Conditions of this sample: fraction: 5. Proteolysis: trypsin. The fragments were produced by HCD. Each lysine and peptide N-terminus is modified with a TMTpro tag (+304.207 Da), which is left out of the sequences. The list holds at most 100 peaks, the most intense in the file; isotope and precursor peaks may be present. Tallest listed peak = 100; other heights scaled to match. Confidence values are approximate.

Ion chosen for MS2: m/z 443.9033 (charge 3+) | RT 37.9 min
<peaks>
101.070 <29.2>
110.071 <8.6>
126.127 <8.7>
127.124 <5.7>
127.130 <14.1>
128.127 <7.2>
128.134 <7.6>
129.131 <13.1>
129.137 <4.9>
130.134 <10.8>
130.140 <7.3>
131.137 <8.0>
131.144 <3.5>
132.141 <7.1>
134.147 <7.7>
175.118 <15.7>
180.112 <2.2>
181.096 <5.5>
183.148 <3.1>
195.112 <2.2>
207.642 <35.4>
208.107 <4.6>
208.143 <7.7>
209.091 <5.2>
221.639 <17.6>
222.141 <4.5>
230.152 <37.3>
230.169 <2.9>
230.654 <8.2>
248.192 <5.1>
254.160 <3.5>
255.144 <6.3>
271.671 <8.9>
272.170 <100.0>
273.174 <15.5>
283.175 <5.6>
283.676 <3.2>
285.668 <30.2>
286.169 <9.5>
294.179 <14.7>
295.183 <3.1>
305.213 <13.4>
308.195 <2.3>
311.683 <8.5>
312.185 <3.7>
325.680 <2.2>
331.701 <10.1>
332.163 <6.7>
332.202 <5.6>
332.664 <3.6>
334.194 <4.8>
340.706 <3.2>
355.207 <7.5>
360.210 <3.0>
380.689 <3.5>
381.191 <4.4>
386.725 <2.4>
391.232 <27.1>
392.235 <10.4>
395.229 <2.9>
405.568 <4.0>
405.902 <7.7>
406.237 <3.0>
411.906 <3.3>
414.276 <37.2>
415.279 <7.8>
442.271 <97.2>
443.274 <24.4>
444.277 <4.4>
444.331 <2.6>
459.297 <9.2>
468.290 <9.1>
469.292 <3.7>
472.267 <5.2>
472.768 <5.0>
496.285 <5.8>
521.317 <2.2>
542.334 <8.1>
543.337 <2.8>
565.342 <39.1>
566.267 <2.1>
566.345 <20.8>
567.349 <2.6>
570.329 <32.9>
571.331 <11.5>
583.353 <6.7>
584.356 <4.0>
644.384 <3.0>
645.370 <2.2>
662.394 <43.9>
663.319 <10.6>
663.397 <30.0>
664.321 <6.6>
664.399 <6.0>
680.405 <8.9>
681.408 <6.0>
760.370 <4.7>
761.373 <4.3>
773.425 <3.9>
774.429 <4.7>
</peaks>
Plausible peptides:
- HQPPLT[Phospho]PR (prob. 0.99)
Modifications: phosphorylation on T6
Chemical formula: C50[13C]7H94N15[15N]2O17P
Calculated mass: 1328.6927 Da
Precursor error: -3.5 ppm
Bonds covered: 6 of 7
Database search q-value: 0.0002
Measured neutral mass: 1328.688 Da
Peak identities: immonium Q = 101.07; immonium H = 110.07; tag reporter = 126.13; tag reporter = 127.12; tag reporter = 127.13; tag reporter = 128.13; tag reporter = 128.13; tag reporter = 129.13; tag reporter = 129.14; tag reporter = 130.13; tag reporter = 130.14; tag reporter = 131.14; tag reporter = 131.14; tag reporter = 132.14; tag reporter = 134.15; y1+ = 175.12; internal PP = 195.11; b1++ = 221.64; b1++ iso1 = 222.14; y2-H2O+ = 254.16; y2-NH3+ = 255.14; y2+ = 272.17; y2+ iso1 = 273.17; y5-H3PO4++ = 283.18; y5-H3PO4++ iso1 = 283.68; b2++ = 285.67; b2++ iso1 = 286.17; cleaved tag = 305.21; internal PPL = 308.20; b3-NH3++ = 325.68; y6-H3PO4++ = 331.70; y5++ = 332.16; y6-H3PO4++ iso1 = 332.20; y5++ iso1 = 332.66; b3++ = 334.19; y3-H3PO4+ = 355.21; y6++ = 380.69; a1+ = 414.28; a1+ iso1 = 415.28; b1+ = 442.27; b1+ iso1 = 443.27; b1+ iso2 = 444.28; y4-H3PO4+ = 468.29; y4-H3PO4+ iso1 = 469.29; a2+ = 542.33; a2+ iso1 = 543.34; y5-H3PO4+ = 565.34; y4+ = 566.27; y5-H3PO4+ iso1 = 566.35; y5-H3PO4+ iso2 = 567.35; b2+ = 570.33; b2+ iso1 = 571.33; y6-H3PO4+ = 662.39; y5+ = 663.32; y6-H3PO4+ iso1 = 663.40; y5+ iso1 = 664.32; y6-H3PO4+ iso2 = 664.40; y6+ = 760.37; y6+ iso1 = 761.37